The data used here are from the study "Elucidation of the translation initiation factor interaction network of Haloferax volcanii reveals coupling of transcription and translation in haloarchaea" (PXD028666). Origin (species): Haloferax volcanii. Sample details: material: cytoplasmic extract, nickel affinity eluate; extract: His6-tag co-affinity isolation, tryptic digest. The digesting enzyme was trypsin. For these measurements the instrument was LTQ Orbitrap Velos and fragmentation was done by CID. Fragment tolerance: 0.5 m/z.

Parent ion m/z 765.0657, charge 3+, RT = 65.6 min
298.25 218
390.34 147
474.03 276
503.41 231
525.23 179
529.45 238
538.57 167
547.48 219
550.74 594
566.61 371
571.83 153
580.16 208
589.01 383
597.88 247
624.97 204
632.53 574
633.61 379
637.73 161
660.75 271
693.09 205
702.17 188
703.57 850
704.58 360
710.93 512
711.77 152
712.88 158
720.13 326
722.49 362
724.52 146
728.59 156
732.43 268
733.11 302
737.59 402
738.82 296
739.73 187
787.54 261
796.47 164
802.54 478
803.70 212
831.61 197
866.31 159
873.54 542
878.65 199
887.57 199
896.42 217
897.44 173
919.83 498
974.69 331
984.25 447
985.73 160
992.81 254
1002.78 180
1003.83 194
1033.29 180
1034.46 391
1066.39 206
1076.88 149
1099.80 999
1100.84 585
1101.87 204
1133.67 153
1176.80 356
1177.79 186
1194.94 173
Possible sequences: {"EVVEERLHTTPEAVAELNTR": "99%"}
Modifications: none | Intensity explained: 51% | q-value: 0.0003 | From protein: 3-hydroxy-3-methylglutaryl-coenzyme A reductase (hmgA, Q59468) | Protein's organism: Haloferax volcanii | Neutral mass: 2292.175 Da
Labelled peaks: 1099.80 y10; 703.57 y6; 550.74 y10++; 1100.84 y10 iso1; 632.53 y5; 873.54 y8; 710.93 b12++; 802.54 y7; 722.49 y19+++; 704.58 y6 iso1; 974.69 b8-H2O or y17-H2O++; 720.13 y13++; 992.81 b8; 597.88 b10++ or b16+++; 503.41 y4; 547.48 b9++; 896.42 b16++; 803.70 y7 iso1; 831.61 b15++; 702.17 b12-H2O++; 1033.29 y18++; 1002.78 y9; 1194.94 b10; 637.73 b11-H2O++; 985.73 y9-NH3; 390.34 y3; 724.52 b6-H2O